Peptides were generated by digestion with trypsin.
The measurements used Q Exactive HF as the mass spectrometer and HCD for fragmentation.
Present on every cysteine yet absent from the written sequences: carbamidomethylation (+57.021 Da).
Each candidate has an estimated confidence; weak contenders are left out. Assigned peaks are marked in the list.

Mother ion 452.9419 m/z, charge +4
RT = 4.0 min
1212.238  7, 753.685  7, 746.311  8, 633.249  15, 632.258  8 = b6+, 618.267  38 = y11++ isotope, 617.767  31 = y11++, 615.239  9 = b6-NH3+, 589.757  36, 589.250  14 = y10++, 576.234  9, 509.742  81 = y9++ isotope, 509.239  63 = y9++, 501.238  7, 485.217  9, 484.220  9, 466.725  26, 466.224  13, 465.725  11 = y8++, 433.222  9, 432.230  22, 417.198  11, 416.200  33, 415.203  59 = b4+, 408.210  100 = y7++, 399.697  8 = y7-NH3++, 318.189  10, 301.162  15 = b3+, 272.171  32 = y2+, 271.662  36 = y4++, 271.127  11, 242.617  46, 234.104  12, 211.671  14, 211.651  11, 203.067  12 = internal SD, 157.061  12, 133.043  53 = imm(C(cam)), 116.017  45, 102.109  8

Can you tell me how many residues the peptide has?
Peptide length = 16 residues.

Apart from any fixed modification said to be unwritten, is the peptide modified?
Modifications to report: none.

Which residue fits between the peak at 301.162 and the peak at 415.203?
The step is 114.041; asparagine (N) has residue mass 114.043 and matches it.

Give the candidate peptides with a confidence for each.
1. RGSNCGCSDSGENRPR	0.99

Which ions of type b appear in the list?
b3, b4 and b6.

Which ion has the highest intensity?
The identity of the m/z 408.210 peak is y7++: the last 7 residues (SGENRPR), charge 2+.